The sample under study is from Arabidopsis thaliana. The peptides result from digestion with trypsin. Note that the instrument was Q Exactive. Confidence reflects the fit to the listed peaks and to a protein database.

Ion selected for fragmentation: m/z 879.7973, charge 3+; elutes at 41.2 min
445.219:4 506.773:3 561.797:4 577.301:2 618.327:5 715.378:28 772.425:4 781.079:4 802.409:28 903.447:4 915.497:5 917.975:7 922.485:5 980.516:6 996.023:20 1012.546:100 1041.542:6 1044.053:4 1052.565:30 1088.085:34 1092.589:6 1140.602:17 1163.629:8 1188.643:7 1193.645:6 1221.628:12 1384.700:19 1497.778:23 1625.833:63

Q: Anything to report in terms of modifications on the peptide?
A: Yes: formylation on K7.

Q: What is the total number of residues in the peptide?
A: 23 residues in total.

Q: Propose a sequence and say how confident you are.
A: DFSLALK(fo)DRFYIQPLSPTEAAAR, probability 0.90

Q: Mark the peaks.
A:
y10²⁺	506.773
y11-H2O²⁺	561.797
y6	618.327
y7	715.378
y8	802.409
y9	915.497
y16²⁺	917.975
y17²⁺	996.023
y10	1012.546
y18-NH3²⁺	1044.053
y18²⁺	1052.565
y19²⁺	1088.085
y11	1140.602
b10	1221.628
b11	1384.700
b12	1497.778
b13	1625.833